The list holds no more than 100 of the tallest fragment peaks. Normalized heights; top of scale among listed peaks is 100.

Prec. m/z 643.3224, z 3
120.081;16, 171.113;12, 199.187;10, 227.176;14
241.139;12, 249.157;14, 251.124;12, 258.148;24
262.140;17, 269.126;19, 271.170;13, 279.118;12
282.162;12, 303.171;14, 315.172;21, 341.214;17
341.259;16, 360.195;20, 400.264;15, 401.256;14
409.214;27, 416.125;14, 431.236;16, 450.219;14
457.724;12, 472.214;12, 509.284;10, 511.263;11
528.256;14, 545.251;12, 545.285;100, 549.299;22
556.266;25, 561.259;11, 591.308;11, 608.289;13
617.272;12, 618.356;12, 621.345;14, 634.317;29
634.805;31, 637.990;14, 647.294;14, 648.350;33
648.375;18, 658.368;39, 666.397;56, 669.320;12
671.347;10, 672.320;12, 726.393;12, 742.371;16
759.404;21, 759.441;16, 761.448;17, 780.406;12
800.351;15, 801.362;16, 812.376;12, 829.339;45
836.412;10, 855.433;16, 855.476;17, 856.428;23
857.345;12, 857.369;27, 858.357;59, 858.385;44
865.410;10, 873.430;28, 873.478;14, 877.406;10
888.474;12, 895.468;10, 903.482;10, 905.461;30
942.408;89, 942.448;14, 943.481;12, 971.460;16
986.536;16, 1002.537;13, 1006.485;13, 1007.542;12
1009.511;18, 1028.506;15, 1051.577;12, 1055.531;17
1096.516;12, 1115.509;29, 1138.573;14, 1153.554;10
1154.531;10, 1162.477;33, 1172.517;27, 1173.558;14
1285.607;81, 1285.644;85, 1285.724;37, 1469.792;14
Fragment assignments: {"y4": 360.195, "y5": 431.236, "y6": 545.285, "y7": 658.368, "y8": 759.404, "y10": 986.536, "b7": 829.339, "b8": 942.408, "b9(2+)": 528.256, "b17(2+)": 877.406, "y8-NH3": 742.371, "y9-H2O": 855.433, "y9-NH3": 856.428, "imm F": 120.081}
Top hit: TGHPC[+57.0215]EFLINTINAGAGR, almost certain, 99%
Modified residues: carbamidomethylation on C5; Chemical formula: C82H130N26O26S; Theoretical neutral mass: 1926.9370 Da; Precursor neutral mass: 1926.945 Da; Order not fixed by the main ion series: T1-F7, G15-G17

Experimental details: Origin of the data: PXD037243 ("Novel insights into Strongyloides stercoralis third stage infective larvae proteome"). Species sampled: Strongyloides stercoralis. Sample details: material: infective third-stage larvae (iL3); time: 3 days agar plate culture; extract: RapiGest SF in TEAB lysate, tryptic digest. Digested with trypsin. The instrument in this experiment was TripleTOF 5600.